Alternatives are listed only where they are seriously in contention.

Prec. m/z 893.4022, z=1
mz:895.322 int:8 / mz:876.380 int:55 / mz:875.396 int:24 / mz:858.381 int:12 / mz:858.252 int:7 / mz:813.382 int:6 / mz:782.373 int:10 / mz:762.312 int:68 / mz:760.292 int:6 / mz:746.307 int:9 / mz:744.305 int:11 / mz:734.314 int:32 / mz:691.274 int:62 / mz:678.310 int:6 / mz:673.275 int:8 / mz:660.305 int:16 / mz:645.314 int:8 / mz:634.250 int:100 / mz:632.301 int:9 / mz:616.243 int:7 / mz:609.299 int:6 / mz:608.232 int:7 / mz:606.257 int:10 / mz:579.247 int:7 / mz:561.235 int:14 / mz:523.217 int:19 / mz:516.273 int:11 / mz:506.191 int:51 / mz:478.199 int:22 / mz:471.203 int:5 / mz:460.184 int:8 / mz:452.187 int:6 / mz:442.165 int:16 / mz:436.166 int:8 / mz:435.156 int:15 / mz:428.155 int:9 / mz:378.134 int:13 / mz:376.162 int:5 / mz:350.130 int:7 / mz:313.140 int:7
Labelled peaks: 378.134 -> b3, 435.156 -> b4, 436.166 -> b4 isotope, 478.199 -> a5, 506.191 -> b5, 516.273 -> y6, 606.257 -> a6, 616.243 -> b6-H2O, 634.250 -> b6, 645.314 -> y7, 673.275 -> b7-H2O, 691.274 -> b7, 734.314 -> a8, 744.305 -> b8-H2O, 762.312 -> b8, 782.373 -> y8, 875.396 -> parent-H2O, 876.380 -> parent-NH3
Top candidate: (-17.03)-QHEGAQGAL
Match confidence: 99%
Other possibilities: n/a
Chemical formula: C37H56N12O14 | Calculated mass: 892.4039 Da | Mass error: -10.0 ppm | Explained intensity: 73% | Bonds covered: 8 of 8 | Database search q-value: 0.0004 | Protein match: Lymphocyte-specific protein 1 (LSP1, P33241) | Residues: 93-101 | Protein's organism: Homo sapiens | Residues the ladder does not order: none

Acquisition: Organism(s): Homo sapiens. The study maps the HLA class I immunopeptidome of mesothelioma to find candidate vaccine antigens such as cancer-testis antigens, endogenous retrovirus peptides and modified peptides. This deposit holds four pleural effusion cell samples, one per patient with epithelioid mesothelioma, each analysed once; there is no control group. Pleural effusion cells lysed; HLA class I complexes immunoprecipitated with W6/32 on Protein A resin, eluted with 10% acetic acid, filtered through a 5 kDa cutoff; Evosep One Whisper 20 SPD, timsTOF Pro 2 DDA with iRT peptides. These peptides were analyzed without prior protease digestion. Source instrument: Bruker Daltonics timsTOF series.